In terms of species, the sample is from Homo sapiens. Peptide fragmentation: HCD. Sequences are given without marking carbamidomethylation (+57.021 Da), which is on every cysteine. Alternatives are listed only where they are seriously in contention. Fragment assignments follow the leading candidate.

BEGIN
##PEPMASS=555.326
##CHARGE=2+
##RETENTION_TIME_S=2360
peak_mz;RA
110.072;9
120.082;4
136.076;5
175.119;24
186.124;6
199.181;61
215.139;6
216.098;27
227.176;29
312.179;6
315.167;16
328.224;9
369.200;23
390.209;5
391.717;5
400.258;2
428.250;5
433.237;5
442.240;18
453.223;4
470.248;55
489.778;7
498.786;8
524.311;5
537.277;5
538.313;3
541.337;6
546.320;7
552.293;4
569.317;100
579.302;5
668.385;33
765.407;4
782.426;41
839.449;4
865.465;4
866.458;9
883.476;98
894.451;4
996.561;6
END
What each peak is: 175.119 y1 +R | 312.179 y2 +H | 369.200 y3 +G | 470.248 y4 +T | 569.317 y5 +V | 668.385 y6 +V | 782.426 y7 +N | 391.717 y7^2 | 883.476 y8 +T | 442.240 y8^2 | 996.561 y9 +L | 498.786 y9^2 | 227.176 b2 +LL | 328.224 b3 +T | 541.337 b5 +NV | 453.223 y4-NH3 | 552.293 y5-NH3 | 765.407 y7-NH3 | 865.465 y8-H2O | 866.458 y8-NH3 | 433.237 y8-H2O^2 | 489.778 y9-H2O^2 | 524.311 b5-NH3 | 199.181 a2 | 546.320 precursor-H2O^2 | 215.139 internal LT | 216.098 internal TN | 315.167 internal TNV | 428.250 internal LTNV | 110.072 imm(H)
Peptide: LLTNVVTGHR
Reliability: 99%
Elemental formula: C48H84N16O14
Theoretical neutral mass: 1108.6353 Da
Share of listed intensity explained: 93%
Bond coverage: 9 of 9
Protein's organism: Homo sapiens
Order taken from the database: none